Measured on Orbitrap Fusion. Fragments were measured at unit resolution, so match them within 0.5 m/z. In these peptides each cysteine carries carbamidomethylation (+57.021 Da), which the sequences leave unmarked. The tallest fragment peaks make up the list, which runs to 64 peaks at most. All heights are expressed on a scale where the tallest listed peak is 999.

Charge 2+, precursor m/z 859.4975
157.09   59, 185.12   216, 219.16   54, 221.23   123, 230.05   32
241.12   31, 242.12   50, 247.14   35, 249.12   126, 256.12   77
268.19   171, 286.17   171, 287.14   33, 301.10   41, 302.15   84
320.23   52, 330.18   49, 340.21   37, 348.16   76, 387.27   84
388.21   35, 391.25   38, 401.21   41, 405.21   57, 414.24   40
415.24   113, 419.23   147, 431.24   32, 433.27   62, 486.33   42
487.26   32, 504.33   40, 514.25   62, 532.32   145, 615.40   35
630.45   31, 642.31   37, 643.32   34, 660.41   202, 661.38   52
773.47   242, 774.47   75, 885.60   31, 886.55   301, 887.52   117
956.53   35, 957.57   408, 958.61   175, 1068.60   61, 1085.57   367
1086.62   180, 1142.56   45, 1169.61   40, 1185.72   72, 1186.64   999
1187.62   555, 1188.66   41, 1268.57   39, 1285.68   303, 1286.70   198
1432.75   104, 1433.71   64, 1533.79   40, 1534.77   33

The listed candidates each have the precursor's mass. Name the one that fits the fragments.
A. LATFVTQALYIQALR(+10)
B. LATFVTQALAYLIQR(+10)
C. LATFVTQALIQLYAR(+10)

Answer: C
Matching the b and y ions to the spectrum gives 13 for A, 13 for B and 16 for C.

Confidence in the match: almost certain
Marked peaks: 157.09: a2 | 185.12: y1 or b2 | 256.12: y2 | 268.19: b3-H2O | 286.17: b3 | 401.21: y3-H2O | 405.21: a4 | 415.24: b4-H2O | 419.23: y3 | 433.27: b4 | 504.33: a5 | 532.32: y4 or b5 | 615.40: b6-H2O | 642.31: y5-H2O | 660.41: y5 | 661.38: y5 M+1 | 773.47: y6 | 774.47: y6 M+1 | 886.55: y7 | 887.52: y7 M+1 | 957.57: y8 | 958.61: y8 M+1 | 1068.60: y9-NH3 | 1085.57: y9 | 1086.62: y9 M+1 | 1186.64: y10 | 1187.62: y10 M+1 | 1285.68: y11 | 1286.70: y11 M+1 | 1432.75: y12 | 1433.71: y12 M+1